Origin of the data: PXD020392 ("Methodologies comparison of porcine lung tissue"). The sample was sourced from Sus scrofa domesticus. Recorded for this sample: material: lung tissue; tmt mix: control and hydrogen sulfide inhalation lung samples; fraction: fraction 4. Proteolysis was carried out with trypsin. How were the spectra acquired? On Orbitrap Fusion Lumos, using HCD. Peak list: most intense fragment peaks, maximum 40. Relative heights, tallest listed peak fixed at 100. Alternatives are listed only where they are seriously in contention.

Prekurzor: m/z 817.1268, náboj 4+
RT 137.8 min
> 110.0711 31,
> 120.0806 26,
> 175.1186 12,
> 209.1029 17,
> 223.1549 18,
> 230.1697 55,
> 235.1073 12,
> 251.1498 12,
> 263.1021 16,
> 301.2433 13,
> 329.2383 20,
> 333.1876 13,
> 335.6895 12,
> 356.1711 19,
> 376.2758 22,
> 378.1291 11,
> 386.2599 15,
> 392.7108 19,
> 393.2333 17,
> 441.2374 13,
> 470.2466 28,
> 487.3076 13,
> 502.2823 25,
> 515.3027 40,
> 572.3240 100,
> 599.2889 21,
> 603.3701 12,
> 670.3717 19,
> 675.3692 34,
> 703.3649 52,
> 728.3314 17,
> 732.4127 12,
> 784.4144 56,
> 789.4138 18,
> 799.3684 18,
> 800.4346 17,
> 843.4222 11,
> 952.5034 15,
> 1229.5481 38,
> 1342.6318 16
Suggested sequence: [TMT6plex]-VGEGMNMGSDFDVFAHITNNTAEEHTGR (prob. 90%)
Formula: C134[13C]4H210N39[15N]O48S2
Share of listed intensity explained: 71%
Bonds covered: 13 of 27
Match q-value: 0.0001
Organism: Sus scrofa
Stretches of unproven order: N6-H16, T18-T21, T26-G27
Matched peaks:
  110.0711 imm H
  120.0806 imm F
  175.1186 y(1)
  209.1029 int AH
  223.1549 int HI-CO
  230.1697 whole tag
  235.1073 int DF-CO
  251.1498 int HI
  263.1021 int DF
  301.2433 a(1)
  329.2383 b(1)
  333.1876 y(3)
  356.1711 int FAH
  378.1291 int DFD
  386.2599 b(2)
  470.2466 y(4)
  487.3076 a(3)
  515.3027 b(3)
  572.3240 b(4)
  599.2889 y(5)
  675.3692 a(5)
  703.3649 b(5)
  728.3314 y(6)
  799.3684 y(7)
  1229.5481 y(11)
  1342.6318 y(12)